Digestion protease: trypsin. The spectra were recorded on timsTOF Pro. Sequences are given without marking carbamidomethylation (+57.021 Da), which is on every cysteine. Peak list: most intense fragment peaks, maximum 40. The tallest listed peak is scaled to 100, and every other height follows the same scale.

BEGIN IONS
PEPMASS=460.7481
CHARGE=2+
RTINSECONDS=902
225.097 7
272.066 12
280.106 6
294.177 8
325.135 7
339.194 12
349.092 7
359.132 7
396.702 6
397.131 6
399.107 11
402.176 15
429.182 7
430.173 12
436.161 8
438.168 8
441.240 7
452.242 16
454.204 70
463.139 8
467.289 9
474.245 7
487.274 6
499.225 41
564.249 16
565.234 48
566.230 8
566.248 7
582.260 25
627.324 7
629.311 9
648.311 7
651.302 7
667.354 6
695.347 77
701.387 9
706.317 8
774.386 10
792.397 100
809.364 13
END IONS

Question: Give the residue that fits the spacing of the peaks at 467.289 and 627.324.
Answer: The separation is 160.035, consistent with cysteine (C) with carbamidomethylation at residue mass 160.031.

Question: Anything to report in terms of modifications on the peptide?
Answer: Modifications to report: none.

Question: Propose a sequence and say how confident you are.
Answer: {"KPIQCFK": "secure, 99%"}

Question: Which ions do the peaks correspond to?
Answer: 294.177 y2 | 396.702 y6^2 | 402.176 int IQC | 436.161 int QCF | 452.242 parent-NH3^2 | 454.204 y3 | 467.289 b4 | 499.225 int PIQC | 564.249 y4-H2O | 565.234 y4-NH3 | 582.260 y4 | 627.324 b5 | 695.347 y5 | 774.386 b6 | 792.397 y6

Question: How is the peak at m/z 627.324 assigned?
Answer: m/z 627.324 is due to b5, that is, the first 5 residues (KPIQC), charge 1+.

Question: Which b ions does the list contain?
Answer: b4, b5 and b6.

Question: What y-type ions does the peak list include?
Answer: y2, y3, y4, y5 and y6.